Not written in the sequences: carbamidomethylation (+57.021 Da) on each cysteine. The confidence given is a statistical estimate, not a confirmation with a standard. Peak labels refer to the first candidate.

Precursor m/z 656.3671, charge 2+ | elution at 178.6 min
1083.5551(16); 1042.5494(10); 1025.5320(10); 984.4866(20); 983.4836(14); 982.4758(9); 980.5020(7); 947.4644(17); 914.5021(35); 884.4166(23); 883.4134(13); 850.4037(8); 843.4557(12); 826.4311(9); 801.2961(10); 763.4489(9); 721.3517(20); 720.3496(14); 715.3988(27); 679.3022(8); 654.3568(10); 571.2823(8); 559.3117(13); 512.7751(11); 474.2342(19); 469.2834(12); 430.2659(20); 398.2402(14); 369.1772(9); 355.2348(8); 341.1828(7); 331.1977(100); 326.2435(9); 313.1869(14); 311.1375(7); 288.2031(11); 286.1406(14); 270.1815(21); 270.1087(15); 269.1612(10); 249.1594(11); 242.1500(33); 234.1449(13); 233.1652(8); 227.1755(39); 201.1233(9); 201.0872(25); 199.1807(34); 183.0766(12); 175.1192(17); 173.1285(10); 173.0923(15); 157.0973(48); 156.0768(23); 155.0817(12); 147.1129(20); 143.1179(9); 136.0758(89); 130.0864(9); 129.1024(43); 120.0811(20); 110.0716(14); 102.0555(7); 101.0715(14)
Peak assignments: {"y1": 147.1129, "y2": 234.1449, "y3": 331.1977, "y4": 430.2659, "y5": 559.3117, "y7": 715.3988, "y8": 843.4557, "y9": 914.5021, "y10": 1042.5494, "b1": 157.0973, "b2": 270.1815, "b3": 398.2402, "b6": 654.3568, "y1-NH3": 130.0864, "y3-H2O": 313.1869, "y8-NH3": 826.4311, "y10-NH3": 1025.5320, "y10-H2O^2": 512.7751, "a1": 129.1024, "internal-GVE": 286.1406, "imm Q": 101.0715, "imm E": 102.0555}
Hits:
#1 (carb)-LLQAQGVEVPSK | confident
Modified residues: carbamylation on the N-terminus
Elemental formula: C57H98N16O19
Theoretical neutral mass: 1310.7194 Da
Mass error: +0.2 ppm
Protein match: Eukaryotic translation initiation factor 5B (EIF5B, O60841)
Residues: 425-436
Observed mass: 1310.720 Da

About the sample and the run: Sample source (organism): Homo sapiens. The proteins had been digested by trypsin. The peptide ions were fragmented by HCD.